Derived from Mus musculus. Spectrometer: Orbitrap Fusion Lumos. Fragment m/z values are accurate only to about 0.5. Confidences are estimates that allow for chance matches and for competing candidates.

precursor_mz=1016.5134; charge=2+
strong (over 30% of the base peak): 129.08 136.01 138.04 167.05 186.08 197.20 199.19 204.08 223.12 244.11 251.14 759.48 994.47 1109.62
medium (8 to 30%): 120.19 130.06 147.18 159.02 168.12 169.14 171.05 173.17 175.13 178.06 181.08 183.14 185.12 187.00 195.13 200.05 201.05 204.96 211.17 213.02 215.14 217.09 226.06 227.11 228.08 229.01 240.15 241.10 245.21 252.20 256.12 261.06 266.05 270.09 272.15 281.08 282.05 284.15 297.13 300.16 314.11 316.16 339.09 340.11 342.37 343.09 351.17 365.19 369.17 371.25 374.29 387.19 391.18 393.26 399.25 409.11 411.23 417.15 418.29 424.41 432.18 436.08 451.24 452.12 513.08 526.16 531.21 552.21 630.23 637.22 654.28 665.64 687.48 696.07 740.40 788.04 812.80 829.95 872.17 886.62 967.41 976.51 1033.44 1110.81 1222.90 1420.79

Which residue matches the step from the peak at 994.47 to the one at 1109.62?
That is a gap of 115.15, so it matches aspartate (D) (residue mass 115.03).

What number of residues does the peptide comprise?
17 residues.

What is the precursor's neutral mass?
That works out to 2031.012 Da: (m/z − 1.00728) × 2.

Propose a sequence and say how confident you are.
HLPS(ph)PPTLDSIITEYLR
Estimated confidence: high

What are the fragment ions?
175.13	y_1 +R
451.24	y_3 +YL
994.47	y_8
1109.62	y_9 +D
1420.79	y_12 +PTL
759.48	y_13^2 +P
251.14	b_2 +HL
976.51	y_8-H2O
417.15	b_4-H3PO4
223.12	a_2
136.01	immonium Y
1110.81	y_9 iso1

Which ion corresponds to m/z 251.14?
The ion observed at m/z 251.14 is b_2. It represents the first 2 residues (HL), charge 1+.

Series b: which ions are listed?
b2.

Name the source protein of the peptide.
DDB1- and CUL4-associated factor 1 (Dcaf1, Q80TR8), residues 996 to 1012.